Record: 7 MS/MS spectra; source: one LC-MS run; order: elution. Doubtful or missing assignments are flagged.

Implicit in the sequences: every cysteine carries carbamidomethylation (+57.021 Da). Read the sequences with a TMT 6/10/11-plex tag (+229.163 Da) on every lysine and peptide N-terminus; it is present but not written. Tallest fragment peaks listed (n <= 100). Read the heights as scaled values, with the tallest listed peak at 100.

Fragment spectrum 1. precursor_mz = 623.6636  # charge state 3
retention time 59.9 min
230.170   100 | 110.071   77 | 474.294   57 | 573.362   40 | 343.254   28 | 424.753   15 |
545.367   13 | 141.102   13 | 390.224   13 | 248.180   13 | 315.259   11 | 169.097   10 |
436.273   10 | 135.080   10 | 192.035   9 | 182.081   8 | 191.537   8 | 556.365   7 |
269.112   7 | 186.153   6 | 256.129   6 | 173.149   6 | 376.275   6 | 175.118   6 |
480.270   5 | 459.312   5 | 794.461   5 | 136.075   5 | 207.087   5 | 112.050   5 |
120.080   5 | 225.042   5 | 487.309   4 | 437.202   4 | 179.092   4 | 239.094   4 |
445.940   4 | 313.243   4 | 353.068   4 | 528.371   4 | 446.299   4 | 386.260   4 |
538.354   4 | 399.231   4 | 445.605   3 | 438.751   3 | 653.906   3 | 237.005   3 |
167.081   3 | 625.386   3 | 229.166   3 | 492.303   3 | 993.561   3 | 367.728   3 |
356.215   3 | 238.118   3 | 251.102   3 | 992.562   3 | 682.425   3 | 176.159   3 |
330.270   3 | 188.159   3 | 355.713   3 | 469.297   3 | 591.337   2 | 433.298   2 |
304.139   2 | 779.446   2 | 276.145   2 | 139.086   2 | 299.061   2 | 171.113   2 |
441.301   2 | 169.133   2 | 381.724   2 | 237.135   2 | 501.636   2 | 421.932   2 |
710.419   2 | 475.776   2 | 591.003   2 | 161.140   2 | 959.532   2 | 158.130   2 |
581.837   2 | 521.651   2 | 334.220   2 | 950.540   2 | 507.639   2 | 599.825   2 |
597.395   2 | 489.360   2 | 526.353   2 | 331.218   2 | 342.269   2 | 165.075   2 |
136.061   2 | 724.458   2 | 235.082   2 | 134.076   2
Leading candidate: IMVHS[Phospho]PTKPASY
Certainty: 0.99
Runners-up: -
Modifications: phosphorylation on S5; Molecular formula: C76[13C]8H136N17[15N]2O24PS; Monoisotopic mass: 1867.9673 Da; Precursor mass error: +0.9 ppm; From protein: Deubiquitinase MYSM1 (MYSM1, Q5VVJ2); Protein positions: 106-117; Organism: Homo sapiens; Neutral mass: 1867.969 Da; Termini: one end was not made by the enzyme
Fragment matches: 110.07 [imm(H)], 136.08 [imm(Y)], 141.10 [int. PA-CO], 169.10 [int. PA], 182.08 [y_1], 230.17 [tag ion], 237.14 [int. VH], 238.12 [int. PAS-H2O], 251.10 [y_2-H2O], 256.13 [int. PAS], 269.11 [y_2], 315.26 [a_1], 343.25 [b_1], 355.71 [b_4++], 390.22 [b_5-H3PO4++], 437.20 [y_4], 438.75 [b_6-H3PO4++], 441.30 [int. TK-H2O], 446.30 [a_2], 459.31 [int. TK], 474.29 [b_2], 526.35 [int. KPA], 538.35 [int. PTK-H2O], 545.37 [a_3], 556.37 [int. PTK], 573.36 [b_3], 591.00 [parent-H3PO4+++], 591.34 [parent-H3PO4+++ isotope], 599.83 [y_9-H3PO4++], 682.43 [a_4], 710.42 [b_4], 724.46 [int. PTKPA], 779.45 [b_5-H3PO4], 794.46 [y_5], 992.56 [y_7], 993.56 [y_7 isotope]

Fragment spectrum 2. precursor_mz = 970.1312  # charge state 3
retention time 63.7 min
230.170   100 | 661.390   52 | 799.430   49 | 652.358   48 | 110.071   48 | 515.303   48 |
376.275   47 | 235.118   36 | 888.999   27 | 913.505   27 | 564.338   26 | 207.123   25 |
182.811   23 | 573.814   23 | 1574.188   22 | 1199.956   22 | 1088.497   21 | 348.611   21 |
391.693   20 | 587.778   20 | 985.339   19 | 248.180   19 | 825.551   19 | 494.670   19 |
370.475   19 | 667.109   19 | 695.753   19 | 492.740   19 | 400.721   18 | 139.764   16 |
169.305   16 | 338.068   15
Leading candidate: DGLHFLPHASSSAQSPCGS[Phospho]PGMK selected as M+2
Certainty: 0.50
Runners-up: DGLHFLPHASSSAQS[Phospho]PCGSPGMK selected as M+2 (confidence 0.15); DGLHFLPHAS[Phospho]SSAQSPCGSPGMK selected as M+2 (confidence 0.10); DGLHFLPHASS[Phospho]SAQSPCGSPGMK selected as M+2 (confidence 0.10)
Neutral mass: 2907.372 Da (M+2 peak)
Fragment matches (top candidate): 110.07 [imm(H)], 230.17 [tag ion], 376.28 [y_1], 515.30 [b_3], 564.34 [y_3], 573.81 [b_8++], 652.36 [b_4], 661.39 [y_4], 799.43 [b_5]

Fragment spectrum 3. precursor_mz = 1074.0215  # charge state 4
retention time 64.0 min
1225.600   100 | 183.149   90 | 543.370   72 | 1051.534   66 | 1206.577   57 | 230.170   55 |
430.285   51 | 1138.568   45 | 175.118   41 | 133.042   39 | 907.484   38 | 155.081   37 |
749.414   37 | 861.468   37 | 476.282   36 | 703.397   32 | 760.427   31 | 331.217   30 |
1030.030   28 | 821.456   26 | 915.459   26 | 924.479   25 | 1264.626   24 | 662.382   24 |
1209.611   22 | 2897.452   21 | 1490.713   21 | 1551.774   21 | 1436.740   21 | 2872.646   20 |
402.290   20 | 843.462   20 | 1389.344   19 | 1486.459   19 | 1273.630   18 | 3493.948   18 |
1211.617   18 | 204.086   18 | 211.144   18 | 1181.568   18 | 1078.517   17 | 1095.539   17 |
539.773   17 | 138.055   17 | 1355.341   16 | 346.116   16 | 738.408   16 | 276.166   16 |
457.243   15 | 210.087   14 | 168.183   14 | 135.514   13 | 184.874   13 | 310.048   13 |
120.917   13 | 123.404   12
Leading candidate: TVLCGTCGQPADKAS[Phospho]ASGSGAQVGGPISSGSSASSVTVTR selected as M+2
Certainty: 0.30
Runners-up: TVLCGTCGQPADKASAS[Phospho]GSGAQVGGPISSGSSASSVTVTR selected as M+2 (confidence 0.30); TVLCGTCGQPADKASASGS[Phospho]GAQVGGPISSGSSASSVTVTR selected as M+2 (confidence 0.25)
From protein: Prelamin-A/C (LMNA, P02545); Protein positions: 585-624; Organism: Homo sapiens; Neutral mass: 4292.057 Da (M+2 peak)
Fragment matches (top candidate): 133.04 [imm(C(cam))], 155.08 [int. GP], 175.12 [y_1], 183.15 [int. PI-CO], 211.14 [int. PI], 230.17 [tag ion], 276.17 [y_2], 331.22 [b_1], 346.12 [int. CGQ], 402.29 [a_2], 430.29 [b_2], 476.28 [y_4], 543.37 [b_3], 662.38 [y_6], 703.40 [b_4], 749.41 [y_7], 760.43 [b_5], 843.46 [b_6-H2O], 861.47 [b_6], 907.48 [y_9], 915.46 [b_13-NH3++], 924.48 [y_20++], 1051.53 [y_11], 1078.52 [b_8], 1095.54 [y_25-NH3++], 1138.57 [y_12], 1206.58 [b_9], 1225.60 [y_13]

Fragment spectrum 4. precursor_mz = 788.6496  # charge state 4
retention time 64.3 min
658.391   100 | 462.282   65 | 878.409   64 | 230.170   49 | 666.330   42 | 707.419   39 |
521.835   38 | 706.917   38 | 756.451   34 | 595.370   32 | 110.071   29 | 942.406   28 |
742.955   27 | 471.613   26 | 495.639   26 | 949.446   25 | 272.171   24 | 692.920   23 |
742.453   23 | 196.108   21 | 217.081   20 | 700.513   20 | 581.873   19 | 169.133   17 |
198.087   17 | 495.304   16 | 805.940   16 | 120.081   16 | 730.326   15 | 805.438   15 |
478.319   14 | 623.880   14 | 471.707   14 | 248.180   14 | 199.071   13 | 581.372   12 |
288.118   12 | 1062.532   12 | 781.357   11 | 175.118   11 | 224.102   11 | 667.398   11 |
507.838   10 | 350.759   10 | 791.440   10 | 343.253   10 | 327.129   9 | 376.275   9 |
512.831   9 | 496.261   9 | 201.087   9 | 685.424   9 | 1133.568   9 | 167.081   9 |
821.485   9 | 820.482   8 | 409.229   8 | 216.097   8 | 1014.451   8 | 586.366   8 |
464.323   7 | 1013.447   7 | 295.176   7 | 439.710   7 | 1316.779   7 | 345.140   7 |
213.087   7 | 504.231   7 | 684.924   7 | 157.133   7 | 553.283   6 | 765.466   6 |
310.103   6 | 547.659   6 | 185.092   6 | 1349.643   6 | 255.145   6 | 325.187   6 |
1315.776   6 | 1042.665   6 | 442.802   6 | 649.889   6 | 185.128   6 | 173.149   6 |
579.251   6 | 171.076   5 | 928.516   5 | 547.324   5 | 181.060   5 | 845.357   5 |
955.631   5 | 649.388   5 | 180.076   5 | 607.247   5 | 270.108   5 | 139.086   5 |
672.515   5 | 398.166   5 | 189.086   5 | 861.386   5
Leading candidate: LKPSASFGS[Phospho]PVQSEALAPDSM[Oxidation]SHPR selected as M+1
Certainty: 0.99
Runners-up: -
Modifications: phosphorylation on S9 and oxidation on M21; Molecular formula: C128[13C]8H219N34[15N]2O45PS; Monoisotopic mass: 3149.5622 Da; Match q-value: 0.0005; From protein: Bridge-like lipid transfer protein family member 3A (BLTP3A, Q6BDS2); Protein positions: 750-774; Organism: Homo sapiens; Neutral mass: 3150.569 Da (M+1 peak)
Fragment matches: 110.07 [imm(H)], 120.08 [imm(F)], 175.12 [y_1], 230.17 [tag ion], 255.15 [y_2-NH3], 270.11 [int. SEA-H2O], 272.17 [y_2], 288.12 [int. SEA], 325.19 [int. PVQ], 327.13 [int. QSE-H2O], 343.25 [b_1], 345.14 [int. QSE], 350.76 [b_2++], 409.23 [y_3], 439.71 [y_8-CH4SO++], 442.80 [b_4++], 471.71 [y_8++], 478.32 [b_5++], 496.26 [y_4], 512.83 [b_6-H2O++], 521.84 [b_6++], 586.37 [b_7-H2O++], 595.37 [b_7++], 623.88 [b_8++], 658.39 [b_9-H3PO4++], 666.33 [y_6-CH4SO], 672.52 [a_2], 700.51 [b_2], 706.92 [b_10-H3PO4++], 707.42 [b_10-H3PO4++ isotope], 730.33 [y_6], 756.45 [b_11-H3PO4++], 781.36 [y_7-CH4SO], 805.44 [b_11++], 805.94 [b_11++ isotope], 820.48 [b_12-H3PO4++], 845.36 [y_7], 878.41 [y_8-CH4SO], 928.52 [b_14-H3PO4++], 942.41 [y_8], 949.45 [y_9-CH4SO], 955.63 [b_5], 1013.45 [y_9], 1014.45 [y_9 isotope], 1042.67 [b_6], 1062.53 [y_10-CH4SO], 1133.57 [y_11-CH4SO], 1315.78 [b_9-H3PO4], 1316.78 [b_9-H3PO4 isotope], 1349.64 [y_13-CH4SO]

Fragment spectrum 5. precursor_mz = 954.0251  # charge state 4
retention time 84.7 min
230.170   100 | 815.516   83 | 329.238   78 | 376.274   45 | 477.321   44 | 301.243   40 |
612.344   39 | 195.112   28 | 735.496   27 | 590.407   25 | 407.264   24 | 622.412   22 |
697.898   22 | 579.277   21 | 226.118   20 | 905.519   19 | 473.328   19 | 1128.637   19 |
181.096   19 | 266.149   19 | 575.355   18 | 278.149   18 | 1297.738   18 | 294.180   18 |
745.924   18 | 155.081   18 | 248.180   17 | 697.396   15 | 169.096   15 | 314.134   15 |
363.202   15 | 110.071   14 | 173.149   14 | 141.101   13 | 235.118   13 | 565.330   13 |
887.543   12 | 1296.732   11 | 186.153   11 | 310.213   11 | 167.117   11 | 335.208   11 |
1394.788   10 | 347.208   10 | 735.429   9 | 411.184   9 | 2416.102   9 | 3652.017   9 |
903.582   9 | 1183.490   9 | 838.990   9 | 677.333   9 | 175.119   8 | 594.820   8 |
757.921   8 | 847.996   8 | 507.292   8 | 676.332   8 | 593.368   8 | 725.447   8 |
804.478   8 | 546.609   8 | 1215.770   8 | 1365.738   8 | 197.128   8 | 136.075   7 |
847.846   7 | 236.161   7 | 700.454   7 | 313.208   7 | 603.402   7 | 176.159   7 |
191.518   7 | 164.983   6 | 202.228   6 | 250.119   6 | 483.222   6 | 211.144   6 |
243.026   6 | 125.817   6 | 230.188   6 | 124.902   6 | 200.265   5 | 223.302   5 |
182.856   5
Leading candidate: VPPVLPAPLTPHGTS[Phospho]PVGPPTPPPAPTDPQLTK selected as M+1
Certainty: 0.40
Runners-up: VPPVLPAPLT[Phospho]PHGTSPVGPPTPPPAPTDPQLTK selected as M+1 (confidence 0.30); VPPVLPAPLTPHGTSPVGPPT[Phospho]PPPAPTDPQLTK selected as M+1 (confidence 0.10); VPPVLPAPLTPHGT[Phospho]SPVGPPTPPPAPTDPQLTK selected as M+1 (confidence 0.05)
From protein: Centrosomal protein of 170 kDa protein B (CEP170B, Q9Y4F5); Protein positions: 522-554; Organism: Homo sapiens; Neutral mass: 3812.071 Da (M+1 peak)
Fragment matches (top candidate): 110.07 [imm(H)], 230.17 [tag ion], 266.15 [int. PAP], 294.18 [int. PPV], 301.24 [a_1], 310.21 [int. PVL], 314.13 [int. PTD], 329.24 [b_1], 363.20 [int. PPPA], 376.27 [y_1], 407.26 [int. PPVL], 411.18 [int. PTDP], 477.32 [y_2], 507.29 [y_7-H2O++], 575.36 [int. PPVLPA], 579.28 [int. PPAPTD], 590.41 [y_3], 622.41 [b_4], 697.40 [y_11++], 697.90 [y_11++ isotope], 700.45 [y_4-H2O], 735.50 [b_5], 745.92 [y_12++], 815.52 [y_5], 903.58 [b_7], 1128.64 [y_8], 1296.73 [y_10], 1297.74 [y_10 isotope]

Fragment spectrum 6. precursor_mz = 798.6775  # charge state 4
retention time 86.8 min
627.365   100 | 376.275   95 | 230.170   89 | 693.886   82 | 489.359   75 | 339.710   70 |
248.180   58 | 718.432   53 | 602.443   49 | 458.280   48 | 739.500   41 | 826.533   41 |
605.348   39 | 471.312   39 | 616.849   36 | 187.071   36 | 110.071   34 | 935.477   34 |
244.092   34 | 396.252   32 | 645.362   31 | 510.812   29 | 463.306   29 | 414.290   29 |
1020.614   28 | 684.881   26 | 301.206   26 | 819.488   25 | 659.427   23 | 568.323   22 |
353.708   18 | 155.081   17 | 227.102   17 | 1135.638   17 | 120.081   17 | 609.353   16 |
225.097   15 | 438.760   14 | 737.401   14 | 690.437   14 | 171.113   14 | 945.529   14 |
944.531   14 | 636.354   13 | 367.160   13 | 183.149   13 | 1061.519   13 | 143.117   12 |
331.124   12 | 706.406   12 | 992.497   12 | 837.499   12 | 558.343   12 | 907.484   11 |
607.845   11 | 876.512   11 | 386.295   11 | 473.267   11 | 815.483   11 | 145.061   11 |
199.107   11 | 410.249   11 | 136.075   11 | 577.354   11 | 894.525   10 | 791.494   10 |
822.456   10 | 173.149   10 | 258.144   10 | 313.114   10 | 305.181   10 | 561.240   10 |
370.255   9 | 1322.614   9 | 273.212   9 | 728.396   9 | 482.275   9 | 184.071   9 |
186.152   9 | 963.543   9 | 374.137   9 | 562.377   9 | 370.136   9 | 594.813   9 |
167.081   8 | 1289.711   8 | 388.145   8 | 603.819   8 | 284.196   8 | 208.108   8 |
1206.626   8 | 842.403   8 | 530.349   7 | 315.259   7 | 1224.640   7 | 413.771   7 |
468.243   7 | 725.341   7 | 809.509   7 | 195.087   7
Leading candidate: AIGSS[Phospho]PLGSGEGLLGLSPGPN[Deamidated]GHSHLLK
Certainty: 0.90
Runners-up: -
Modifications: phosphorylation on S5 and deamidation on N21; Molecular formula: C132[13C]8H230N35[15N]2O45P; Monoisotopic mass: 3190.6793 Da; Precursor mass error: +0.5 ppm; From protein: Ribonucleoprotein PTB-binding 1 (RAVER1, Q8IY67); Protein positions: 508-535; Organism: Homo sapiens; Neutral mass: 3190.681 Da
Fragment matches: 110.07 [imm(H)], 143.12 [int. IG-CO], 145.06 [int. GS], 155.08 [int. PG], 171.11 [int. IG], 187.07 [int. GE], 195.09 [int. GH], 225.10 [int. HS], 230.17 [tag ion], 244.09 [int. GEG], 258.14 [int. IGS], 273.21 [a_1], 284.20 [int. GLL], 301.21 [b_1], 331.12 [int. GSGE], 367.16 [int. PGPN[Deamidated]], 370.26 [y_4++], 376.28 [y_1], 386.30 [a_2], 413.77 [y_5++], 414.29 [b_2], 471.31 [b_3], 489.36 [y_2], 510.81 [y_7++], 530.35 [a_4], 558.34 [b_4], 561.24 [int. PGPN[Deamidated]GH], 568.32 [y_8++], 602.44 [y_3], 607.85 [y_9-H2O++], 616.85 [y_9++], 627.37 [b_5-H3PO4], 636.35 [y_10-H2O++], 645.36 [y_10++], 684.88 [y_11-H2O++], 693.89 [y_11++], 725.34 [b_5], 728.40 [y_12-H2O++], 737.40 [y_12++], 739.50 [y_4], 809.51 [y_5-NH3], 822.46 [y_14++], 826.53 [y_5], 837.50 [b_7-H3PO4], 894.53 [b_8-H3PO4], 907.48 [a_7], 935.48 [b_7], 992.50 [b_8], 1020.61 [y_7], 1061.52 [b_9-H2O], 1135.64 [y_8], 1224.64 [b_12-H3PO4], 1289.71 [y_10], 1322.61 [b_12]

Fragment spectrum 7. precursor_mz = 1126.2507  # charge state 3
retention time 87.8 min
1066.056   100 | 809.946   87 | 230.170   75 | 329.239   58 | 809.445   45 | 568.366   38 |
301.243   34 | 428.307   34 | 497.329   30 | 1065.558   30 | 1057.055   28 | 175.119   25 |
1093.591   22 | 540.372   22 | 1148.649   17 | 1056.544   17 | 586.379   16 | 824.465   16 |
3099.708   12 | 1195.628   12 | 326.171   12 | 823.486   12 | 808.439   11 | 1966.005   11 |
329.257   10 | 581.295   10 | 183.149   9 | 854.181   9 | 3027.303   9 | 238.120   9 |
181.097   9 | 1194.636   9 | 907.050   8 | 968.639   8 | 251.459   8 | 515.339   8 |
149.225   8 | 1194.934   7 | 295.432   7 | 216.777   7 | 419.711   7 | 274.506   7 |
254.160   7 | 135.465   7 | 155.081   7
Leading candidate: VVSAPT[Phospho]GPLDPASAADGLPRPWSPPPTGSLR selected as M+1
Certainty: 0.85
Runners-up: -
Modifications: phosphorylation on T6; Molecular formula: C145[13C]4H237N39[15N]O47P; Monoisotopic mass: 3374.7227 Da; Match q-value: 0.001; From protein: Semaphorin-6B (SEMA6B, Q9H3T3); Protein positions: 800-830; Organism: Homo sapiens; Neutral mass: 3375.730 Da (M+1 peak)
Fragment matches: 155.08 [int. GP], 175.12 [y_1], 230.17 [tag ion], 254.16 [int. PR], 301.24 [a_1], 326.17 [int. PLD], 329.24 [b_1], 428.31 [b_2], 497.33 [b_3-H2O], 515.34 [b_3], 568.37 [b_4-H2O], 581.30 [int. PLDPAS], 586.38 [b_4], 809.45 [y_15++], 809.95 [y_15++ isotope], 823.49 [b_7-H3PO4], 824.47 [y_8], 1056.54 [y_21-H2O++], 1057.06 [y_21-H2O++ isotope], 1065.56 [y_21++], 1066.06 [y_21++ isotope], 1148.65 [b_10-H3PO4], 1194.64 [y_11]

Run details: Taxon: Homo sapiens. Proteins were digested with trypsin. Instrument | Q Exactive.